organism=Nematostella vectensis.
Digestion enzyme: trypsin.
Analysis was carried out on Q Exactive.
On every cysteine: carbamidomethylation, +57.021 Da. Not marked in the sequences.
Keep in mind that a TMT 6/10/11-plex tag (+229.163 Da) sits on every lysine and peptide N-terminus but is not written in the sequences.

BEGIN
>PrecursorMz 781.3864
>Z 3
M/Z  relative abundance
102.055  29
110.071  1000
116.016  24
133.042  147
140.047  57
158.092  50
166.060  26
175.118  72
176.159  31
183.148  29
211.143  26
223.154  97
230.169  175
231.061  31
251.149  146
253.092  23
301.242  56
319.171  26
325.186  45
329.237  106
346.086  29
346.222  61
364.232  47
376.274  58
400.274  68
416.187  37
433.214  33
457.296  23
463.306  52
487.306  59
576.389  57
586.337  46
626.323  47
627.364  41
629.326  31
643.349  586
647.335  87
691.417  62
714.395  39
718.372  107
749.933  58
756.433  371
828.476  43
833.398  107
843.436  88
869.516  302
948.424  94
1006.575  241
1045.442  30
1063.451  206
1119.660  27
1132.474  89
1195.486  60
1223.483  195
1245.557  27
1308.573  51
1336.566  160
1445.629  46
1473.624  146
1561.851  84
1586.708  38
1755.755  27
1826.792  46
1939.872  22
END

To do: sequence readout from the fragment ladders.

With m/z 781.3864 and charge 3+, the precursor has a neutral mass of 2341.137 Da.

y ladder, read from the C-terminal end, beginning with water plus a proton (19.018):
y1 175.118: +156.100 = R
y3 319.171: +144.053 = a gap that fits G + S (order open)
y4 433.214: +114.043 = N
y6 643.349: +210.135 = a gap that fits L/I + P (order open)
y7 756.433: +113.084 = L/I
y8 869.516: +113.083 = L/I
y9 1006.575: +137.059 = H
y10 1119.660: +113.085 = L/I
MH+ exceeds the last y ion by 1222.48, corresponding to a stretch of undetermined residues

Series: b; read from: N-terminus; start: a proton (1.007):
b1 329.237: +328.230 = V with the terminal +229.16
b2 400.274: +71.037 = A
b3 487.306: +87.032 = S
b4 647.335: +160.029 = C(+57.02)
b5 718.372: +71.037 = A
b6 833.398: +115.026 = D
b7 948.424: +115.026 = D
b8 1063.451: +115.027 = D
b9 1223.483: +160.032 = C(+57.02)
b10 1336.566: +113.083 = L/I
b11 1473.624: +137.058 = H
b12 1586.708: +113.084 = L/I

What the steps support is VASCADDDCLHLL<gap 210.135>N<gap 144.053>R; they leave the rest open. I and L are not distinguished.

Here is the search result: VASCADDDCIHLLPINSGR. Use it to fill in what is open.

PI accounts for the 210.135 gap (calc. 210.137).
SG accounts for the 144.053 gap (calc. 144.053).
The whole peptide comes to 2341.136 Da, against 2341.137 measured.

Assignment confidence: confident
Peak assignments: immonium H (110.071), y6+ (643.349), y7+ (756.433), y8+ (869.516), y9+ (1006.575), b8+ (1063.451), b9+ (1223.483), intact tag (230.169), b10+ (1336.566), immonium C(cam) (133.042), internal-IH (251.149), b11+ (1473.624), b5+ (718.372), b6+ (833.398), b1+ (329.237), internal-IH-CO (223.154), b7+ (948.424), b4+ (647.335), y1+ (175.118), b2+ (400.274), a9+ (1195.486), b3+ (487.306), a1+ (301.242), a10+ (1308.573), y1-NH3+ (158.092), y6-NH3+ (626.323), internal-IHL (364.232), a11+ (1445.629), internal-PIN (325.186), b12+ (1586.708), y4-NH3+ (416.187), y4+ (433.214), b4-H2O+ (629.326), internal-DD (231.061), b8-H2O+ (1045.442), internal-DDD (346.086), internal-LP-CO (183.148), y10+ (1119.660), internal-LP (211.143), y3+ (319.171)